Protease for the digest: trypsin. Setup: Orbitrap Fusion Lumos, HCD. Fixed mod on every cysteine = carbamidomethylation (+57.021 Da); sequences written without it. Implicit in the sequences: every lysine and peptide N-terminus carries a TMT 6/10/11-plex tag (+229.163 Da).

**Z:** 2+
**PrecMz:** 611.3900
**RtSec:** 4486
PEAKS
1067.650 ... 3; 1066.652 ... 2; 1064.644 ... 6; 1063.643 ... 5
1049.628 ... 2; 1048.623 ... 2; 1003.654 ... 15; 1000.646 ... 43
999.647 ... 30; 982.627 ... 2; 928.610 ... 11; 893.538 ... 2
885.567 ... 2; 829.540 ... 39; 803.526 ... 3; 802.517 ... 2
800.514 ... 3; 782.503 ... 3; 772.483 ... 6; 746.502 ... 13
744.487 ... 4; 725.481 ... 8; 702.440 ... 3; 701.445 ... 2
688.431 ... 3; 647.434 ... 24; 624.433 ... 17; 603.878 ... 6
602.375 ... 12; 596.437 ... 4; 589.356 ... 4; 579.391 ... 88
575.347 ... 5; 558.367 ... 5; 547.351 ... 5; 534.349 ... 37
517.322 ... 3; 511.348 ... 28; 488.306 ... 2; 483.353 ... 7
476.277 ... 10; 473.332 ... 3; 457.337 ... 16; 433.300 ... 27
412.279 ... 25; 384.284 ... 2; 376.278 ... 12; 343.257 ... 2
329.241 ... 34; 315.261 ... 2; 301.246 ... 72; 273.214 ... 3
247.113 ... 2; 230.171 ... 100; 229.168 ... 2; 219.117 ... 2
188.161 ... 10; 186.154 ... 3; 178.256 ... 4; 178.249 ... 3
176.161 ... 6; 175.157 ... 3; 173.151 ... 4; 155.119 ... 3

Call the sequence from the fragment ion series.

The precursor is at m/z 611.3900, its charge is 2+, and its neutral mass is 1220.765 Da.

With water plus a proton (19.018) as the starting point, the y ladder from the C-terminus reads:
y1 376.278: +357.260 = K(+229.16)
y2 433.300: +57.022 = G
y3 534.349: +101.049 = T
y4 647.434: +113.085 = L/I
y5 746.502: +99.068 = V
y6 893.538: +147.036 = M(+15.99)
Last y -> MH+ (whole peptide): 328.23 = V with the terminal +229.16

b ions in order from the N-terminus, measured from a proton (1.007):
b1 329.241: +328.234 = V with the terminal +229.16
b2 476.277: +147.036 = M(+15.99)
b3 575.347: +99.070 = V
b4 688.431: +113.084 = L/I
From the end of the b ladder to the whole peptide (MH+, less water): 515.33 = an unresolved gap

So the match is VM(+15.99)VITGK, and its mass works out to 1220.757 Da. The ladders do not distinguish L from I.

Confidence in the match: confident
Ion assignments: {"y1": 376.28, "y2": 433.30, "y3": 534.35, "y4": 647.43, "y5": 746.50, "y6": 893.54, "b1": 329.24, "b2": 476.28, "b3": 575.35, "b4": 688.43, "y3-NH3": 517.32, "y6-CH4SO": 829.54, "b2-CH4SO": 412.28, "b3-CH4SO": 511.35, "b4-CH4SO": 624.43, "b5-CH4SO": 725.48, "b6-CH4SO": 782.50, "a1": 301.25, "a3": 547.35, "prec-CH4SO++": 579.39, "tag ion": 230.17}